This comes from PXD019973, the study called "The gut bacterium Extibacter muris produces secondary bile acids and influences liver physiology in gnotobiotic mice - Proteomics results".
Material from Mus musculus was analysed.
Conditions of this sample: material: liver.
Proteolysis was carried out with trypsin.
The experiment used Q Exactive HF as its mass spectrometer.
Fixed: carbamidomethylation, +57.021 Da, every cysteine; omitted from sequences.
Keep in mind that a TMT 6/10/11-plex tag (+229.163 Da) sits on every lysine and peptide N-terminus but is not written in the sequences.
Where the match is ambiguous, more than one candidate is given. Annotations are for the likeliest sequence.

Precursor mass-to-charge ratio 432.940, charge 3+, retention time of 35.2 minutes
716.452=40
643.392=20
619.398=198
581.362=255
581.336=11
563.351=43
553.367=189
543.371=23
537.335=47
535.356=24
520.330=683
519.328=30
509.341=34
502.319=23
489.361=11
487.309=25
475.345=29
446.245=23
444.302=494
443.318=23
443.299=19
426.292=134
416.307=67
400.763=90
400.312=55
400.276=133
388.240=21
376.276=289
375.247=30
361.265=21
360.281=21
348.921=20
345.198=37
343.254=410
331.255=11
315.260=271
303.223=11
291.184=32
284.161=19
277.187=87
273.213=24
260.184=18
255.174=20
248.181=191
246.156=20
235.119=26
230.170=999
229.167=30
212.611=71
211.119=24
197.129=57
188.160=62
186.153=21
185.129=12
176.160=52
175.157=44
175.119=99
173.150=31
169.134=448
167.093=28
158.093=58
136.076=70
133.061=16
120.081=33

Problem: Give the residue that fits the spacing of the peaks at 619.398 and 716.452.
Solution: The match is proline (P): gap 97.054, residue mass 97.053.

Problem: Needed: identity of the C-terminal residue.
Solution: The residue is lysine (K).

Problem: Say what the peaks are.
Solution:
- 376.276: y_1 +K
- 520.330: y_3 +SG
- 619.398: y_4 +V
- 716.452: y_5 +P
- 343.254: b_1 +I
- 444.302: b_2 +T
- 581.362: b_3 +H
- 291.184: b_3^2
- 502.319: y_3-H2O
- 426.292: b_2-H2O
- 563.351: b_3-H2O
- 315.260: a_1
- 416.307: a_2
- 553.367: a_3
- 169.134: int PV-CO
- 197.129: int PV
- 235.119: int HP
- 284.161: int PVS
- 230.170: whole tag

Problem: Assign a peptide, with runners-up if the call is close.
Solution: ITHPVSGK [0.99]

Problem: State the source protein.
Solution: ADP-ribose pyrophosphatase, mitochondrial (Nudt9, Q8BVU5), residues 187 to 194.

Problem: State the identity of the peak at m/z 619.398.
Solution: m/z 619.398 = y_4; the last 4 residues (VSGK), charge 1+.

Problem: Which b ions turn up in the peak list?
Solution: b1, b2 and b3.

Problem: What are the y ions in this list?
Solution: y1, y3, y4 and y5.